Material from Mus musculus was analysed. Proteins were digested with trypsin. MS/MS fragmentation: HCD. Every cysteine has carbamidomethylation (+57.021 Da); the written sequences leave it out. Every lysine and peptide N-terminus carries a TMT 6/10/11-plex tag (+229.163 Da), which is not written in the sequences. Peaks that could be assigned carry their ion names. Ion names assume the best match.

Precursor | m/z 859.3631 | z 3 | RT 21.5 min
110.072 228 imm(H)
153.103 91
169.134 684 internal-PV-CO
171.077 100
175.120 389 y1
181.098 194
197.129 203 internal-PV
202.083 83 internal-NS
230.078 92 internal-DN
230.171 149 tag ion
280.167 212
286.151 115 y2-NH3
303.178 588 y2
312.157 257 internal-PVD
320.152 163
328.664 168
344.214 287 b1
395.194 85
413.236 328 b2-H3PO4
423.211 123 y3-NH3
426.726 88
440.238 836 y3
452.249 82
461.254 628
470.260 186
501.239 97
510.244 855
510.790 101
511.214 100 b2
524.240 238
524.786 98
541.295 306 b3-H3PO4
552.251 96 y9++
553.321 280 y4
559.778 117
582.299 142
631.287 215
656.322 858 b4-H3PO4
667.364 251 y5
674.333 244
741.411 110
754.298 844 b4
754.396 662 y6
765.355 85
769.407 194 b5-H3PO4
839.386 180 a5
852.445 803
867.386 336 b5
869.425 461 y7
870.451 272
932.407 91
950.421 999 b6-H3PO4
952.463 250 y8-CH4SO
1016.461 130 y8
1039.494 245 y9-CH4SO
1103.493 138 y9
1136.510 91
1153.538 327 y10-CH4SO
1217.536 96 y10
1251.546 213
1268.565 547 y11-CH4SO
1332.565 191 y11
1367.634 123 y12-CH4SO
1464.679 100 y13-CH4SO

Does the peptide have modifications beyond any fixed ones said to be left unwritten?
Yes, the peptide bears phosphorylation on S2, phosphorylation on T6 and oxidation on M12.

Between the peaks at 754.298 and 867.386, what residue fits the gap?
The gap equals 113.088 and corresponds to leucine or isoleucine (L/I), which has a residue mass of 113.084.

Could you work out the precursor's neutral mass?
From (m/z − 1.00728) × 3 we get 2575.067 Da.

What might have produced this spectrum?
NS[Phospho]QDIT[Phospho]PVDNSM[Oxidation]DSNIHQR (99%)

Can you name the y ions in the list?
y1, y2, y3, y4, y5, y6, y7, y8, y9, y10 and y11.

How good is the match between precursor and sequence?
Against the calculated m/z of 859.3611, the error is +2.3 ppm.

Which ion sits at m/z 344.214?
The identity of the m/z 344.214 peak is b1: the first residue (N), charge 1+.